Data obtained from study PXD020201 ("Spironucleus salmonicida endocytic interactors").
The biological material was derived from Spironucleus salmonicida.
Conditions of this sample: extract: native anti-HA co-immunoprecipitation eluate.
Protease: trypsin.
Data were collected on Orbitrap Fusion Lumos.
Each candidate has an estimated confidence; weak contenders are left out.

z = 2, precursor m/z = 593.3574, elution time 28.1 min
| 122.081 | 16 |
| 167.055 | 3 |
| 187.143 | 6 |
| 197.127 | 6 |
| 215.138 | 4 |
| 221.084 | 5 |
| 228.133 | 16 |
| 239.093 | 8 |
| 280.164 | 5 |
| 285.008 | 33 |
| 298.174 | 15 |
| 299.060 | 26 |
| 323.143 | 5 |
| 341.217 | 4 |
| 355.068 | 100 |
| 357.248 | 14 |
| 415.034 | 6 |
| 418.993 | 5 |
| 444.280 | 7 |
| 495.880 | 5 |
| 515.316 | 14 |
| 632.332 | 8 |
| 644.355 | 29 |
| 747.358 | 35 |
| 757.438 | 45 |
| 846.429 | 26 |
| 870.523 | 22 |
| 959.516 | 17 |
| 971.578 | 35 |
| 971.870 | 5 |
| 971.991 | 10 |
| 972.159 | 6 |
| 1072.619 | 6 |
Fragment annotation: y_3+ = 357.248 | y_4+ = 444.280 | y_5+ = 515.316 | y_6+ = 644.355 | y_7+ = 757.438 | y_8+ = 870.523 | y_9+ = 971.578 | y_10+ = 1072.619 | b_2+ = 215.138 | b_2-H2O+ = 197.127 | b_3-H2O+ = 298.174 | a_2+ = 187.143
Assignment: LTTLIEASPLK
ID confidence: 99%
Molecular formula: C54H96N12O17
Theoretical neutral mass: 1184.7016 Da
Precursor mass error: -1.2 ppm
Intensity explained: 37%
Bond coverage: 8 of 10
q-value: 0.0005
Observed mass: 1184.700 Da